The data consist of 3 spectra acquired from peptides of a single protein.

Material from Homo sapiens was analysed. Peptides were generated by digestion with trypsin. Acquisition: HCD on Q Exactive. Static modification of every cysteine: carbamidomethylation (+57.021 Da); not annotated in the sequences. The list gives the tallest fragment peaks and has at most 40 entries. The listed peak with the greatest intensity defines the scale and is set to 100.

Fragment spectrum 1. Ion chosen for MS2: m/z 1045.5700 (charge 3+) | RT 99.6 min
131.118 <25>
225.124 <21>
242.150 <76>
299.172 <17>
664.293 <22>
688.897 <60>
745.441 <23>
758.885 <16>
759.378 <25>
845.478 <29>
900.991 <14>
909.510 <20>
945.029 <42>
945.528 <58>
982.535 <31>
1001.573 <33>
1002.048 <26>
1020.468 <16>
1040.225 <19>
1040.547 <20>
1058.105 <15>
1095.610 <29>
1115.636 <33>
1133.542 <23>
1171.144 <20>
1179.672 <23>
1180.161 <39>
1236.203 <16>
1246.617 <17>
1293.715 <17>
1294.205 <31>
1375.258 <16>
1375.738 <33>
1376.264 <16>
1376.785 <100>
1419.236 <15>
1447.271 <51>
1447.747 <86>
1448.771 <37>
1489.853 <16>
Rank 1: LQGSYDLQDLLAQAELPAILHTELNLQK - high
Marked peaks: y7 845.478, y8 982.535, y9 1095.610, y12 1376.785, y12^2 688.897, y13 1489.853, y13^2 745.441, y16^2 909.510, y17^2 945.029, y18^2 1001.573, y19^2 1058.105, y20^2 1115.636, y21^2 1179.672, y22^2 1236.203, y23^2 1293.715, y24^2 1375.258, y26^2 1447.271, b2 242.150, b3 299.172, b6 664.293, b9 1020.468, b10 1133.542, b11 1246.617, y16-NH3^2 900.991, y21-NH3^2 1171.144, b2-NH3 225.124, b7-H2O 759.378, y17^2 M+1 945.528

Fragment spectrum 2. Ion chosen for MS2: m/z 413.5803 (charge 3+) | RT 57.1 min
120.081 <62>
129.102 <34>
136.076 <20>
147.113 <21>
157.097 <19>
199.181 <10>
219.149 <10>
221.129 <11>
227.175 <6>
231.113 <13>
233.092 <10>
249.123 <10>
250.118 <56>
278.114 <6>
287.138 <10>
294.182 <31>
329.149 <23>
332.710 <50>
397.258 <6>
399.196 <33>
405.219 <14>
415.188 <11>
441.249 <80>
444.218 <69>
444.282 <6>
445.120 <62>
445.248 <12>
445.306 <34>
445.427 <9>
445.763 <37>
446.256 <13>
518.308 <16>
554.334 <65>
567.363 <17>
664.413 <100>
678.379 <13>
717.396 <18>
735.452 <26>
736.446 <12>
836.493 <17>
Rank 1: VGVFTAPGLHLK - high
Marked peaks: y1 147.113, y3 397.258, y5 567.363, y6 664.413, y6^2 332.710, y7 735.452, y8 836.493, b2 157.097, a2 129.102, int(PGLHL) 518.308, imm F 120.081

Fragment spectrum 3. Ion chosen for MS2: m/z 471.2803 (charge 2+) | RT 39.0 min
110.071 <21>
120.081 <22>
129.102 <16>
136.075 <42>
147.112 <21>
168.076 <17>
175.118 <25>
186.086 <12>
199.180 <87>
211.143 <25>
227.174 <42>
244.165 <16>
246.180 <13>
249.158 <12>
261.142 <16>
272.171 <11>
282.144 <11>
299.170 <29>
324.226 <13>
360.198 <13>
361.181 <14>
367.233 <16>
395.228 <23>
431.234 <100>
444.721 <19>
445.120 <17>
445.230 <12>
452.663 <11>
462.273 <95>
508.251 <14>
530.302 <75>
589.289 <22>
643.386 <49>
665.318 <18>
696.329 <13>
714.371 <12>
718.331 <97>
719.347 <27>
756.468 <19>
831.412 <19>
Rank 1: QGLLVAQGR - high
Marked peaks: y1 175.118, y3 360.198, y4 431.234, y5 530.302, y6 643.386, y7 756.468, b2 186.086, b3 299.170, b2-H2O 168.076, b3-NH3 282.144, b4-NH3 395.228, parent-H2O^2 462.273, int(LL-CO) 199.180, int(LL) 227.174

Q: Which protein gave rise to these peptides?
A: Angiotensinogen (AGT, P01019).

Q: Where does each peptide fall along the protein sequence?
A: QGLLVAQGR (179-187), VGVFTAPGLHLK (200-211), LQGSYDLQDLLAQAELPAILHTELNLQK (377-404).

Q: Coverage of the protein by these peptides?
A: The sequence coverage is 49 of 476 residues, equal to 10%.